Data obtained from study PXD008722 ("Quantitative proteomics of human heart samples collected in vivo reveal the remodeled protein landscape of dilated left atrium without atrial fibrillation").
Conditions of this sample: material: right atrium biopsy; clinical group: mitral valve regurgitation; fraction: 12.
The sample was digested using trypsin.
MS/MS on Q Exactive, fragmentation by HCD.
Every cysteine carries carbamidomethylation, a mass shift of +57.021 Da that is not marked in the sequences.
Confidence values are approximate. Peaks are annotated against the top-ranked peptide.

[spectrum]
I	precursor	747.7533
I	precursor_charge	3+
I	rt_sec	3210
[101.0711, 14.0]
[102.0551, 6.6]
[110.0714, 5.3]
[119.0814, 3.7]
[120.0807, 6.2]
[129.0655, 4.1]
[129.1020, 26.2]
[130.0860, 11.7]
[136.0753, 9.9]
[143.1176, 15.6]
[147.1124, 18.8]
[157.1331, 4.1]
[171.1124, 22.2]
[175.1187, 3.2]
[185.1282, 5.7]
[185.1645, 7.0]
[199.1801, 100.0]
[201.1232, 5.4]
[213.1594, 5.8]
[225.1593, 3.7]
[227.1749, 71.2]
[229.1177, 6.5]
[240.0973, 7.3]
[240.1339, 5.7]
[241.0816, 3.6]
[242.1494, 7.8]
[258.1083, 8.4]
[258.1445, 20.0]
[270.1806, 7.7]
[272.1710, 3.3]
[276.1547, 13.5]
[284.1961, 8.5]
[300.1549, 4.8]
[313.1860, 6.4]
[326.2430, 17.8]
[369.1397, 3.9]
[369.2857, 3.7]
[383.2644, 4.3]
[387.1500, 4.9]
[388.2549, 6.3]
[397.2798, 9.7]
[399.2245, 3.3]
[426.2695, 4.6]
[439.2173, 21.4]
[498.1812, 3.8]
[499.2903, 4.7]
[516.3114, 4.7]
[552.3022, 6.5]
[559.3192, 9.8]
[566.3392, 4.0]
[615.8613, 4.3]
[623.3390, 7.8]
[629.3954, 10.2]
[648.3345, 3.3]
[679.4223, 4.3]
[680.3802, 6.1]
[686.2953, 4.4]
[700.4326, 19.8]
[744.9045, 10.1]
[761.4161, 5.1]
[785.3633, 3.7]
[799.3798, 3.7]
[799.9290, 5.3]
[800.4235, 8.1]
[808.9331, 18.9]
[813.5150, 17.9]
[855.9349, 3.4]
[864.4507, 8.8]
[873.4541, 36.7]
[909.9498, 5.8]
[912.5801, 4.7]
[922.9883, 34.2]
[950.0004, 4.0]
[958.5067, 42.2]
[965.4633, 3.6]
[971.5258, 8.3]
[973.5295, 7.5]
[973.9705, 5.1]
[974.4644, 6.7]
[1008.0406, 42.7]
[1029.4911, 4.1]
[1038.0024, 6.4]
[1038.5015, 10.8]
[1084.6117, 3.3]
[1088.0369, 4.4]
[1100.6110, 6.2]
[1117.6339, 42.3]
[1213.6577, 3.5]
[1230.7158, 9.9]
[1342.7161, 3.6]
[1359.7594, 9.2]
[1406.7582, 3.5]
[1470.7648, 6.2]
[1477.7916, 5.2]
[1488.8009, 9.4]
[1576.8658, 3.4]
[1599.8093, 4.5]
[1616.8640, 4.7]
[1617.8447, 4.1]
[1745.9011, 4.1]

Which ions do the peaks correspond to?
[(147.1124, "y1 +K"), (276.1547, "y2 +E"), (439.2173, "y3 +Y"), (552.3022, "y4 +L"), (623.3390, "y5 +A"), (1117.6339, "y9"), (559.3192, "y9 2+"), (1230.7158, "y10 +I"), (615.8613, "y10 2+"), (1359.7594, "y11 +E"), (680.3802, "y11 2+"), (1488.8009, "y12 +E"), (744.9045, "y12 2+"), (1616.8640, "y13 +Q"), (808.9331, "y13 2+"), (1745.9011, "y14 +E"), (873.4541, "y14 2+"), (922.9883, "y15 2+ +V"), (958.5067, "y16 2+ +A"), (1008.0406, "y17 2+ +V"), (227.1749, "b2 +LI"), (326.2430, "b3 +V"), (397.2798, "b4 +A"), (129.1020, "y1-H2O"), (130.0860, "y1-NH3"), (258.1445, "y2-H2O"), (1100.6110, "y9-NH3"), (799.9290, "y13-H2O 2+"), (800.4235, "y13-NH3 2+"), (864.4507, "y14-H2O 2+"), (950.0004, "y16-NH3 2+"), (199.1801, "a2"), (369.2857, "a4"), (143.1176, "internal VA-CO"), (157.1331, "internal AL-CO"), (171.1124, "internal VA"), (185.1282, "internal AL"), (185.1645, "internal IV-CO"), (201.1232, "internal VE-CO"), (213.1594, "internal IV"), (229.1177, "internal VE"), (240.0973, "internal EQ-H2O"), (242.1494, "internal LQ"), (258.1083, "internal EQ"), (270.1806, "internal VAV"), (284.1961, "internal IVA"), (300.1549, "internal AVE"), (313.1860, "internal LQA"), (369.1397, "internal EQE-H2O"), (383.2644, "internal IVAV"), (387.1500, "internal EQE"), (399.2245, "internal VAVE"), (426.2695, "internal LQAL"), (566.3392, "internal PRLQA"), (679.4223, "internal PRLQAL"), (101.0711, "Imm-Q"), (102.0551, "Imm-E"), (136.0753, "Imm-Y")]

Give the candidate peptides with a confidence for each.
1) LIVAVEQEEIPRLQALYEK (0.99)

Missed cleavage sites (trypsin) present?
The count is 1, after R12.

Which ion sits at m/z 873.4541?
The peak at m/z 873.4541 is the ion y14 2+, which here means the last 14 residues (EQEEIPRLQALYEK), charge 2+.

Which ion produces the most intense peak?
The ion at m/z 199.1801 is a2, corresponding to the first 2 residues (LI), charge 1+, minus CO.